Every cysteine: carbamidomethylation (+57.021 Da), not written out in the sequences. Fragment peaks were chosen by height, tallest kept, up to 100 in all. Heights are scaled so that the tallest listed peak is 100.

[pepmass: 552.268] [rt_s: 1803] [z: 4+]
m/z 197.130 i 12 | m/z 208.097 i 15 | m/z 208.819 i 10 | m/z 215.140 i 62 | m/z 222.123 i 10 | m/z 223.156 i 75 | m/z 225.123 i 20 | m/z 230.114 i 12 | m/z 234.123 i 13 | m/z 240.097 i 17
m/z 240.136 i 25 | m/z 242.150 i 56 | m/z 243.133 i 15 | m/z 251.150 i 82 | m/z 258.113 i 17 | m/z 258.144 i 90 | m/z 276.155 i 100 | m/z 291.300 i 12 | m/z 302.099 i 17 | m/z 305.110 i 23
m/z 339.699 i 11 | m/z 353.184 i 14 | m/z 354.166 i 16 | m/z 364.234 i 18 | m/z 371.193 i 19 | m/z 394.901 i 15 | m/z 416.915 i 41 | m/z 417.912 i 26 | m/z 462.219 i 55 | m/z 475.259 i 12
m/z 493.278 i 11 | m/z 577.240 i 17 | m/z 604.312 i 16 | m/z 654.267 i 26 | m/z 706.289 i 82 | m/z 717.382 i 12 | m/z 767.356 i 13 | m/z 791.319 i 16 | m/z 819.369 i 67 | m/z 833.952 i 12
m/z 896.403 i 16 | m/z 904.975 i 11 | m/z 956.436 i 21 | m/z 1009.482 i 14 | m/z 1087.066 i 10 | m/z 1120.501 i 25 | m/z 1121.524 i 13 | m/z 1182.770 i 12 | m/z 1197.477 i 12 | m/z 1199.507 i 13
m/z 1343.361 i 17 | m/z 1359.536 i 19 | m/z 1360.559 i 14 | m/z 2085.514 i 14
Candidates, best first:
* IQELLHICNEHIEDGEEK: confident
Elemental formula: C93H148N26O34S
Matched intensity: 63%
Cleavages seen: 10 of 17
Organism: Sordaria macrospora
Measured neutral mass: 2205.043 Da
Annotated peaks: 276.155 -> y2, 462.219 -> y4, 577.240 -> y5, 706.289 -> y6, 819.369 -> y7, 956.436 -> y8, 1199.507 -> y10, 1359.536 -> y11, 242.150 -> b2, 371.193 -> b3, 258.144 -> y2-H2O, 225.123 -> b2-NH3, 353.184 -> b3-H2O, 354.166 -> b3-NH3, 717.382 -> b6-NH3, 215.140 -> int(EL-CO), 223.156 -> int(LH-CO), 243.133 -> int(EL), 251.150 -> int(LH), 302.099 -> int(EDG), 364.234 -> int(LLH), 493.278 -> int(ELLH)

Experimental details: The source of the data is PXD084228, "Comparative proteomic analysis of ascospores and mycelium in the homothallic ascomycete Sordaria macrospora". The sample derives from Sordaria macrospora. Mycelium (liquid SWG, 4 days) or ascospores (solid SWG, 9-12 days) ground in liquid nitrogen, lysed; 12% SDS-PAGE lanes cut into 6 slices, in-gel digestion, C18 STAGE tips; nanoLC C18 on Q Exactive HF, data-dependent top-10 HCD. Experimental condition: genotype: wild type; medium: SWG medium. Digestion protease: trypsin. Setup: Q Exactive HF, HCD.